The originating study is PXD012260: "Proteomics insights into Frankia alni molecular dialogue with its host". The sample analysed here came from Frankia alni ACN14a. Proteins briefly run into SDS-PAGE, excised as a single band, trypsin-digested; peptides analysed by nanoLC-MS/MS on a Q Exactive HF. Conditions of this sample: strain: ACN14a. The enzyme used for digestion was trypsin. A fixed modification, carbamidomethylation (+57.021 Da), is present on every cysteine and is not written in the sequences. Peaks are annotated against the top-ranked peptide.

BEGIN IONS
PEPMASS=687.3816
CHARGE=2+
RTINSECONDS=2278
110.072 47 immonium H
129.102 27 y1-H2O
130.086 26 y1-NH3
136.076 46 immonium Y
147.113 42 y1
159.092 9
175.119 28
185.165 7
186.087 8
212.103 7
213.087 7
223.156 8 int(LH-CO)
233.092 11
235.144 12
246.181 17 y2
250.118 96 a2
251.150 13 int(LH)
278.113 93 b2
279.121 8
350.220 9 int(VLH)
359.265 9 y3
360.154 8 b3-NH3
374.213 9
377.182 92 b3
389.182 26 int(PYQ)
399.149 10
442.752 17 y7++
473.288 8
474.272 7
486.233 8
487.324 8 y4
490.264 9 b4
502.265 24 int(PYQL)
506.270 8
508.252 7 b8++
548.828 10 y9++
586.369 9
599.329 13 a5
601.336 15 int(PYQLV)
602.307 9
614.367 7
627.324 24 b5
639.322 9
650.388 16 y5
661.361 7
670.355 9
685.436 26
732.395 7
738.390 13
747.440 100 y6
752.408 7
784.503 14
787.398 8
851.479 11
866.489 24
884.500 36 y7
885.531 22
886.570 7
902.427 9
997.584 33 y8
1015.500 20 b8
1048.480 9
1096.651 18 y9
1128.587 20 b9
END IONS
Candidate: NYVLHPYQLVK
Reliability: high, 99%
Modifications: none | Chemical formula: C66H100N16O16 | Calculated monoisotopic mass: 1372.7503 Da | Bond coverage: 9 of 10 | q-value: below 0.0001 | Source protein: Peptide chain release factor 2 (prfB, Q0RR11) | Residues: 322-332 | Organism: Frankia alni | Measured neutral mass: 1372.749 Da | Order not shown by the fragments: N1-Y2